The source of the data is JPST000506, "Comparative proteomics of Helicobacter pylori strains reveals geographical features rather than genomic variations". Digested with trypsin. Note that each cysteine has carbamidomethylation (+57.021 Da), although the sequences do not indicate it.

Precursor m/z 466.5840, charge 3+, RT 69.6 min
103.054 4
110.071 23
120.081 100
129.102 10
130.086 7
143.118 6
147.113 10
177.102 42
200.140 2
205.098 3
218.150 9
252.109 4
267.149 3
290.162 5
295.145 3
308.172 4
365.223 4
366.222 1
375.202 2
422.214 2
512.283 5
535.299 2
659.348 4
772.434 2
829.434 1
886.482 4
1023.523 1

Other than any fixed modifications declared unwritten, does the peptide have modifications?
Nope.

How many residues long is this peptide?
The peptide has 12 residues.

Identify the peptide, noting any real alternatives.
GFGIHNLFFFAK
Probability correct: 0.99

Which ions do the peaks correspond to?
* 110.071 = immonium H
* 120.081 = immonium F
* 129.102 = y1-18
* 130.086 = y1-17
* 147.113 = y1
* 177.102 = a2
* 200.140 = y2-18
* 205.098 = b2
* 218.150 = y2
* 252.109 = int. HN
* 267.149 = int. FF-28
* 295.145 = int. FF
* 308.172 = int. GIH
* 365.223 = y3
* 366.222 = y3 M+1
* 375.202 = b4
* 422.214 = int. GIHN
* 512.283 = y4
* 659.348 = y5
* 772.434 = y6
* 886.482 = b8
* 1023.523 = y8